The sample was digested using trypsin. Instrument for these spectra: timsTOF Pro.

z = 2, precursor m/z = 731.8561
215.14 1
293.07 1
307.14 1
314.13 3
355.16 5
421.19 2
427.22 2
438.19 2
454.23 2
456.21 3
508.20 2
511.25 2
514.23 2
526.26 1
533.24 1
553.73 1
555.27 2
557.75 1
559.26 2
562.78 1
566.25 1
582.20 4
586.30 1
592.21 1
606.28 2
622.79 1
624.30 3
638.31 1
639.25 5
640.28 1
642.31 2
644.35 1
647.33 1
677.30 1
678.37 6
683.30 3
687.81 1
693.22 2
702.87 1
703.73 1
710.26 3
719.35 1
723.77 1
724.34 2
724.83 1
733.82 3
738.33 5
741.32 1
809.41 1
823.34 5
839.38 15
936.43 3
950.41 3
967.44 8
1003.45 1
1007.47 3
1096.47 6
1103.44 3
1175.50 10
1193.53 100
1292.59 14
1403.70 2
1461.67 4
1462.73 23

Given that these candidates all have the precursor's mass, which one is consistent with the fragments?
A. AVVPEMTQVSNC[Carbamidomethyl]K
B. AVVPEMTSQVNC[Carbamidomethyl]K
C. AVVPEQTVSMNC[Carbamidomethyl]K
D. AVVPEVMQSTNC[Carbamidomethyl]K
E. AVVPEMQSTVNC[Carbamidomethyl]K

C; AVVPEQTVSMNC[Carbamidomethyl]K.

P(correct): 99%
Fragment ions:
* 1193.53 = y10
* 839.38 = y7
* 1292.59 = y11
* 1175.50 = y10-18
* 967.44 = y8
* 1096.47 = y9
* 639.25 = y5
* 738.33 = y6
* 355.16 = int. PEQ
* 950.41 = y8-17
* 456.21 = int. PEQT
* 421.19 = y3
* 555.27 = int. PEQTV
* 454.23 = int. VPEQ
* 642.31 = int. PEQTVS
* 687.81 = y12-17^2
* 307.14 = y2